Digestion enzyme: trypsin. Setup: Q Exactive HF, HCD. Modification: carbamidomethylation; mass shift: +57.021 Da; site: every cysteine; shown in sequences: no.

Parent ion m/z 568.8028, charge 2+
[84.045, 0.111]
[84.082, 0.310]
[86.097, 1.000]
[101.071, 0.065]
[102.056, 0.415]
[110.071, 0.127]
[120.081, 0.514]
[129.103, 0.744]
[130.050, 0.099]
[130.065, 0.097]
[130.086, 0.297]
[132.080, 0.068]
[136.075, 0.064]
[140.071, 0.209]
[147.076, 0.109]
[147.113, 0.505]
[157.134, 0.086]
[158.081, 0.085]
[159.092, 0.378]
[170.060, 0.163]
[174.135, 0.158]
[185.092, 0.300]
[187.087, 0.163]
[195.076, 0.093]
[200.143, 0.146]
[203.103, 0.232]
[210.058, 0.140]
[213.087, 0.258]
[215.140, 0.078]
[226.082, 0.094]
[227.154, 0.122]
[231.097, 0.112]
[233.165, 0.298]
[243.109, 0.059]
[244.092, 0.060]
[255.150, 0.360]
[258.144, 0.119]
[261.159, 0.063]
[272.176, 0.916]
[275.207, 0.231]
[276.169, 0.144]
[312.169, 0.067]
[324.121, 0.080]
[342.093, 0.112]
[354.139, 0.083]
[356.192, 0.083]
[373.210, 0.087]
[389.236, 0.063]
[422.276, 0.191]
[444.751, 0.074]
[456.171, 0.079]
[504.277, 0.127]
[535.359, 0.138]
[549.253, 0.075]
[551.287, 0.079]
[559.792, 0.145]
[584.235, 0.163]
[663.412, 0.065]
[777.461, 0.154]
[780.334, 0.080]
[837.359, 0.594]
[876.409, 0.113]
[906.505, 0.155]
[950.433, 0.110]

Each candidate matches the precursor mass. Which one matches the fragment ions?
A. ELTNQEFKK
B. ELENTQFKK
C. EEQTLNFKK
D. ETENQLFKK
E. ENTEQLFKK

ETENQLFKK, labeled D. b and y ions that find a matching peak: 5 for A, 4 for B, 4 for C, 10 for D and 7 for E.

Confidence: 99%
Peak assignments:
- y1 +K, 147.113
- y2 +K, 275.207
- y3 +F, 422.276
- y4 +L, 535.359
- y5 +Q, 663.412
- y6 +N, 777.461
- y6++, 389.236
- y7 +E, 906.505
- y8++ +T, 504.277
- b2 +ET, 231.097
- y1-H2O, 129.103
- y1-NH3, 130.086
- y7-H2O++, 444.751
- b2-H2O, 213.087
- b4-H2O, 456.171
- b5-H2O, 584.235
- a1, 102.056
- a2, 203.103
- precursor-H2O++, 559.792
- int NQL, 356.192
- imm E-H2O, 84.045
- imm K-NH3, 84.082
- imm L/I, 86.097
- imm Q, 101.071
- imm F, 120.081